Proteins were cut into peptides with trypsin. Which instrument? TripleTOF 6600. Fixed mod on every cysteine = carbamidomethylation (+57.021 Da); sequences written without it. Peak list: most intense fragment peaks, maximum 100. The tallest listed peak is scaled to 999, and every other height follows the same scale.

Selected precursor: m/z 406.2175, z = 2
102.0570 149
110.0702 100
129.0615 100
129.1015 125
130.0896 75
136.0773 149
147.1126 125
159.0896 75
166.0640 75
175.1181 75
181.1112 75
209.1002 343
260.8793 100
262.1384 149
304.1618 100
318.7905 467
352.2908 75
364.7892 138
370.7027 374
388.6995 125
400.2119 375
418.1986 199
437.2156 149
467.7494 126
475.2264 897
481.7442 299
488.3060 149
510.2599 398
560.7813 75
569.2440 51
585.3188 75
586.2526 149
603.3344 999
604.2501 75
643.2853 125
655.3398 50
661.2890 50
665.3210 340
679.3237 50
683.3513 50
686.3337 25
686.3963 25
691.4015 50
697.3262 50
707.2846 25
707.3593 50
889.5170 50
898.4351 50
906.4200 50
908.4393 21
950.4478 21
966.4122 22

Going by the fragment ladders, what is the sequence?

Precursor m/z = 406.2175, charge = 2+, neutral mass = 810.420 Da.

y ladder, starting at 19.018 for water plus a proton, read from the C-terminus:
y1 147.1126: +128.0948 = K
y2 262.1384: +115.0258 = D
y4 488.3060: +226.1676 = a mass that would fit L/I + L/I
y5 603.3344: +115.0284 = D
Step from the final y ion to the whole peptide (MH+): 208.09 = possibly A + H (order not shown)

In the b series, reading runs from the N-terminus and begins at a proton (1.007):
b2 209.1002: +208.0929 = possibly A + H (order not shown)
b4 437.2156: +228.1154 = possibly D + L/I, or E + V (order not shown)
b6 665.3210: +228.1054 = possibly D + L/I, or E + V, or M + P, or N + N (order not shown)
Remaining mass between the last b ion and MH+ - H2O: 128.10 = K

The complement of y 488.3060 lies 113.09 from b 437.2156: L/I
The complement of y 262.1384 lies 113.08 from b 437.2156: L/I

The steps fix <208.0929>DLLDK, where a mass stands for residues that they leave open. Mass does not tell L from I, so L stands for either.

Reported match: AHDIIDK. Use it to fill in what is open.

208.0929: AH, 208.096 by calculation
The peptide's calculated mass is 810.424 Da.

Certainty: 0.99
Identified fragments: [(110.0702, "immonium H"), (129.1015, "y1-H2O"), (147.1126, "y1"), (181.1112, "a2"), (209.1002, "b2"), (262.1384, "y2"), (370.7027, "y6²⁺"), (437.2156, "b4"), (488.3060, "y4"), (585.3188, "y5-H2O"), (603.3344, "y5"), (665.3210, "b6")]